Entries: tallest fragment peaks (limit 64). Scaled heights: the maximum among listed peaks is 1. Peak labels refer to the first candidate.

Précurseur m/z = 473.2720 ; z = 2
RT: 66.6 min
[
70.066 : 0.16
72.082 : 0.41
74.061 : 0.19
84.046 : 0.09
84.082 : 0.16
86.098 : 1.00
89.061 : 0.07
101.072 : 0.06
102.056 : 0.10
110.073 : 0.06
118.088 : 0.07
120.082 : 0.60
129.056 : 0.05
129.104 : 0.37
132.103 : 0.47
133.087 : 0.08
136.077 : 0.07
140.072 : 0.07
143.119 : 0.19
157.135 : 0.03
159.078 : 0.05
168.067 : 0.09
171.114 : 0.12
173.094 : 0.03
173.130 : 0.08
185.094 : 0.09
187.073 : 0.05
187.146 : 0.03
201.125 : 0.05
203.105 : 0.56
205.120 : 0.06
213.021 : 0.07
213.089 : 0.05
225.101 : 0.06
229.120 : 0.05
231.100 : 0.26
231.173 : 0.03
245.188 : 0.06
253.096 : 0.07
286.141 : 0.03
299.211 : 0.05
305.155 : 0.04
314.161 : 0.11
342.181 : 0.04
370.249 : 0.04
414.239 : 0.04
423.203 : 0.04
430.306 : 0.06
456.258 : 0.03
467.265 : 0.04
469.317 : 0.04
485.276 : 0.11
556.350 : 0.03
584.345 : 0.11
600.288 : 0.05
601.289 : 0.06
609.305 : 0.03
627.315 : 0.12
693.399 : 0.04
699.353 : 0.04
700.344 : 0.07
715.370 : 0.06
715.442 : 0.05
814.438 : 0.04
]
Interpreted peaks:
| m/z | ion |
|---|---|
| 72.082 | Imm-V |
| 74.061 | a(1) |
| 84.046 | Imm-E-18 |
| 84.082 | Imm-K-17 |
| 86.098 | Imm-L/I |
| 102.056 | Imm-E |
| 132.103 | y(1) |
| 143.119 | int. GL-28 |
| 171.114 | int. GL |
| 203.105 | a(2) |
| 213.089 | b(2)-18 |
| 231.100 | b(2) |
| 231.173 | y(2) |
| 286.141 | int. DGL |
| 299.211 | int. GLK |
| 370.249 | int. GLKA |
| 414.239 | int. DGLK |
| 430.306 | y(4) |
| 715.370 | b(7) |
| 715.442 | y(7) |
| 814.438 | b(8) |
Best hit: TEDGLKAVI
Conf.: probable, 85%
Competing matches: TEEIKNVL (outside chance, 10%)
The fragments do not clearly separate these candidates.
Precursor error: +12.2 ppm; Bond coverage: 4 of 8; From protein: Kelch-like protein 11 (KLHL11, Q9NVR0); Position in protein: 516-524; Organism: Homo sapiens

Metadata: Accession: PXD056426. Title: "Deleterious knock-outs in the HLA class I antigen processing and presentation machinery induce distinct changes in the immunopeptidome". Source species: Homo sapiens. The sample: strain: HAP1; material: cultured cells; extract: HLA class I immunopeptides (W6/32 immunoprecipitation). Peptides analyzed as is, no protease digest. For these measurements the instrument was Q Exactive HF and fragmentation was done by HCD.